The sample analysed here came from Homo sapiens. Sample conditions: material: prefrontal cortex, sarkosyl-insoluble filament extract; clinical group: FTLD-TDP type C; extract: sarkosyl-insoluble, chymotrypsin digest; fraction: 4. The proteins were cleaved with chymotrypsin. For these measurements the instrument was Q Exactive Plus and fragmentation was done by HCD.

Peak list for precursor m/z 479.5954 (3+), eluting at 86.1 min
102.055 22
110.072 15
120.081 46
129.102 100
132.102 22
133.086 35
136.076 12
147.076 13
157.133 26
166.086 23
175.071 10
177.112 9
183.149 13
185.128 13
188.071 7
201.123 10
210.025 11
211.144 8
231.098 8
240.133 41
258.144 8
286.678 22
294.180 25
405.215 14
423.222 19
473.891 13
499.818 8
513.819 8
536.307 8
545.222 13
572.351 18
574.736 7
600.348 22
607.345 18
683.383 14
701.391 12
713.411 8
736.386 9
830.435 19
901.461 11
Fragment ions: {"102.055": "immonium E", "120.081": "immonium F", "147.076": "a2", "166.086": "y1", "175.071": "b2", "240.133": "int. GVT-H2O", "258.144": "int. GVT", "294.180": "y2", "405.215": "y3-H2O", "423.222": "y3", "536.307": "y4", "572.351": "a6", "600.348": "b6", "607.345": "y5", "683.383": "b7-H2O", "701.391": "b7", "736.386": "y6", "830.435": "b8", "901.461": "b9"}
Match: SSLRGVTEAIEKF
Est. probability: 99%
PTMs: none; Theoretical neutral mass: 1435.7671 Da; Precursor error: -1.9 ppm; Intensity explained: 49%; Cleavages seen: 8 of 12; Source protein: CLIP-associating protein 1 (CLASP1, Q7Z460); Taxon: Homo sapiens